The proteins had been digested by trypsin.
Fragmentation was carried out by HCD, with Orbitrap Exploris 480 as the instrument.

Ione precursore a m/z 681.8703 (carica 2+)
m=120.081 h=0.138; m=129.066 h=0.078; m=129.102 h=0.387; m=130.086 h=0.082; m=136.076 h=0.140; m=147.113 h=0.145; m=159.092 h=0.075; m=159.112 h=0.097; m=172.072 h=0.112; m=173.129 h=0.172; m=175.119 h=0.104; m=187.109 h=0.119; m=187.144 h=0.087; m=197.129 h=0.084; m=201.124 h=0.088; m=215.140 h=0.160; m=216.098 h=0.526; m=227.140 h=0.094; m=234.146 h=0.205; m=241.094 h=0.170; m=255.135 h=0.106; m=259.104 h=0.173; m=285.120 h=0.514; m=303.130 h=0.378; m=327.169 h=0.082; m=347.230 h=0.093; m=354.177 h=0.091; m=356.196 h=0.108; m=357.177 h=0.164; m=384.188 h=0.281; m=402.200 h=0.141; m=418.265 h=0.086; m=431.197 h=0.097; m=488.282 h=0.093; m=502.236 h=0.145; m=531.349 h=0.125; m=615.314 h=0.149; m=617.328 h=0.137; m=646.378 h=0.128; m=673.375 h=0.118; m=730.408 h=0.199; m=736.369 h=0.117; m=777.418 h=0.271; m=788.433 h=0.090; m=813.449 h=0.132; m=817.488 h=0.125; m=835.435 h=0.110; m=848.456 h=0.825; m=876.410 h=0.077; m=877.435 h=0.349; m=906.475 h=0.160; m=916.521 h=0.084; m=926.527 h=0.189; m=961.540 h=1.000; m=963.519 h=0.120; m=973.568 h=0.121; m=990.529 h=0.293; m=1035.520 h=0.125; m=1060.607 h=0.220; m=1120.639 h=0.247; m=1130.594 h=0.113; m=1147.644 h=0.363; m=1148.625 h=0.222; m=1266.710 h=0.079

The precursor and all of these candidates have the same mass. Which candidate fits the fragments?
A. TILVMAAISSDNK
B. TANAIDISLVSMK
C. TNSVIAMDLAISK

Select C (TNSVIAMDLAISK). Matched b and y ion counts: 3 for A, 1 for B and 14 for C.

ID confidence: 0.99
Interpreted peaks:
- y1-H2O, 129.102
- y1-NH3, 130.086
- y1, 147.113
- internal SV-CO, 159.112
- internal IS-CO, 173.129
- internal SV, 187.109
- internal IS, 201.124
- b2, 216.098
- y2, 234.146
- b3-H2O, 285.120
- b3, 303.130
- y3, 347.230
- b4-H2O, 384.188
- b4, 402.200
- y4, 418.265
- internal IAMD, 431.197
- y5, 531.349
- y6, 646.378
- y7, 777.418
- y8, 848.456
- y9, 961.540
- y10, 1060.607
- y11, 1147.644